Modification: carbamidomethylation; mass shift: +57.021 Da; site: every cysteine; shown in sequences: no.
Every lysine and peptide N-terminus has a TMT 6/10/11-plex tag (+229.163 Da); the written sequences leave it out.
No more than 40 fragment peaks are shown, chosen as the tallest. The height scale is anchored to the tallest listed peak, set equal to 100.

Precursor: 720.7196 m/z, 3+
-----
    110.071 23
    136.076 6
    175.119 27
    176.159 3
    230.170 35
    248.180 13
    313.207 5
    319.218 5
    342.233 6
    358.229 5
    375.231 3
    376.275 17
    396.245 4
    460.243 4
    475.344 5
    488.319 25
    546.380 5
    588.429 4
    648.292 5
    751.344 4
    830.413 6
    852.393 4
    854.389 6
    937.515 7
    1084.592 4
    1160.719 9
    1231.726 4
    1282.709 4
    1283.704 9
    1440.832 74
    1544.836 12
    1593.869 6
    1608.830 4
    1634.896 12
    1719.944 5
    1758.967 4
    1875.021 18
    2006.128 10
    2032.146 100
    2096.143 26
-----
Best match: M[Oxidation]M[Oxidation]PYSESLKDTLVR, probability 60%
Measured neutral mass: 2159.137 Da
Explained peaks:
136.076 → immonium Y
175.119 → y1
230.170 → intact tag
460.243 → b2-CH4SO
488.319 → y4
1160.719 → y8
1608.830 → b10-CH4SO
1719.944 → y13-CH4SO

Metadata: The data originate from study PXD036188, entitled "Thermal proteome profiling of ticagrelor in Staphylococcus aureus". The sample material stems from Staphylococcus aureus. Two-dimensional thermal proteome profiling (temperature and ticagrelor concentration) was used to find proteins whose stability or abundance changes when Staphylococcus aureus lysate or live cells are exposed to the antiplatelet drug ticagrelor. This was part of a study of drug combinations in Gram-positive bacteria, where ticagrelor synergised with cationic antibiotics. Sample details: tmt mix: ticagrelor doses and temperatures (2D thermal proteome profiling). For digestion, trypsin was used. Mass spectrometer used: Q Exactive.